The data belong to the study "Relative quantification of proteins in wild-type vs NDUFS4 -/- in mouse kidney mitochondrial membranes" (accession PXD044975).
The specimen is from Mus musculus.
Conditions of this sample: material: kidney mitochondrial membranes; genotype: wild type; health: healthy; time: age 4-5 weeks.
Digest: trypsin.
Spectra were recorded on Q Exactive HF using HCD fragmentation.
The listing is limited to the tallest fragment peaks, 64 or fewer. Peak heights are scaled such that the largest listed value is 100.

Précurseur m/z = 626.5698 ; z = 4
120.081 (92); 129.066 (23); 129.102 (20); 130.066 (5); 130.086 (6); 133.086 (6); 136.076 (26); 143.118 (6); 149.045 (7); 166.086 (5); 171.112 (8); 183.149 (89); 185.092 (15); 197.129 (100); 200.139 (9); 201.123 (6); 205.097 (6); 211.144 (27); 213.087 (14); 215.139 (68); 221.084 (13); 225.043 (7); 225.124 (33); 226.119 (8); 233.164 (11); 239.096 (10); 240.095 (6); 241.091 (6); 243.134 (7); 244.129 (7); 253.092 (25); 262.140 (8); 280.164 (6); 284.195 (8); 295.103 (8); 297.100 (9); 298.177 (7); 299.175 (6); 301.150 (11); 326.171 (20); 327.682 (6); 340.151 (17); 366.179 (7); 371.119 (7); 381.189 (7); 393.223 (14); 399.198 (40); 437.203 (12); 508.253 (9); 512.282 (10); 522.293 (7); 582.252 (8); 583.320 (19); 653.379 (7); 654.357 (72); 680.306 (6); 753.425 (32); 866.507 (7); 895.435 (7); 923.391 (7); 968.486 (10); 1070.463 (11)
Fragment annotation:
120.081 F immonium
183.149 int PI-CO
654.357 y6
215.139 a2
399.198 y3
225.124 b2-H2O
753.425 y7
211.144 int PI
253.092 int HD
326.171 int IDP
129.102 y1-H2O
583.320 y5
340.151 b3-H2O
185.092 int DP-CO
213.087 int DP
393.223 int AAIH
437.203 b4-H2O
512.282 y4
968.486 y17^2
171.112 int VA
284.195 int LVA
262.140 y2
243.134 b2
366.179 int IHD
381.189 y3-H2O
244.129 y2-H2O
866.507 y8
327.682 y6^2
205.097 int FG
130.086 y1-NH3
143.118 int VA-CO
Leading candidate: EIDPIFGTMKDFENLVAAIHDK, strong
Elemental formula: C113H175N27O35S
Calculated monoisotopic mass: 2502.2465 Da
Share of listed intensity explained: 66%
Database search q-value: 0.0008
Organism: Mus musculus
Precursor neutral mass: 2502.250 Da
Order not fixed by the main ion series: E1-I2, D3-I5, F6-N14, D21-K22